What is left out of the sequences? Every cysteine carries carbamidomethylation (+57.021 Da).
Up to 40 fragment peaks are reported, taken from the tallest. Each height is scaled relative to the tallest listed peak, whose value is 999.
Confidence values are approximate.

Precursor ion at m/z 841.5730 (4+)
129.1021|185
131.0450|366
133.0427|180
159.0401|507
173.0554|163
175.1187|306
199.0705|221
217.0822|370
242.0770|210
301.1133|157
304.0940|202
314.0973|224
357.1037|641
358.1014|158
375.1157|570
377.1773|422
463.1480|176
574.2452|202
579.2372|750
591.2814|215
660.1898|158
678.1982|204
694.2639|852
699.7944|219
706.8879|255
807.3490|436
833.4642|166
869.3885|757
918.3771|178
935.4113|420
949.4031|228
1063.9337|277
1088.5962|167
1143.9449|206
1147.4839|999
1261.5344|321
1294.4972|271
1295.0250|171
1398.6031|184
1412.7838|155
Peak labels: 1147.4839 y10, 694.2639 y6, 869.3885 y15^2, 579.2372 y5, 357.1037 b3-H2O, 375.1157 b3, 159.0401 b1, 807.3490 y7, 377.1773 y3, 935.4113 y8, 217.0822 internal TD, 131.0450 a1, 1261.5344 y11, 175.1187 y1, 1063.9337 y18^2, 949.4031 y16^2, 199.0705 internal TD-H2O, 699.7944 y12^2, 242.0770 b2-H2O, 1143.9449 y19^2, 678.1982 b6, 304.0940 internal MDG, 574.2452 y10^2, 1398.6031 y12, 133.0427 immonium C(cam), 918.3771 y8-NH3, 463.1480 internal TDMD, 173.0554 internal DG, 660.1898 b6-H2O, 301.1133 internal GDQ
What it could be:
#1 [Carbamyl]-DTDMDGVGDQCDNCPLEHNPDQLDSDSDR (confidence 0.90)
Modifications: carbamylation on the N-terminus
Error: -0.0 ppm
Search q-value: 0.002
Protein match: Thrombospondin-1 (THBS1, P07996)
Location: 823-851
Order taken from the database: T2-D3, M4-G6, V7-Q10, D12-N13, P15-E17, P20-D21, S25-D26, S27-D28

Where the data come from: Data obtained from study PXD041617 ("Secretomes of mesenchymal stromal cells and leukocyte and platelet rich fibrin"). Source species: Homo sapiens. Conditions of this sample: material: L-PRF conditioned medium; extract: conditioned medium, 3 kDa ultrafiltration. Cleaved with trypsin. Run on LTQ Orbitrap Elite, fragmented with HCD.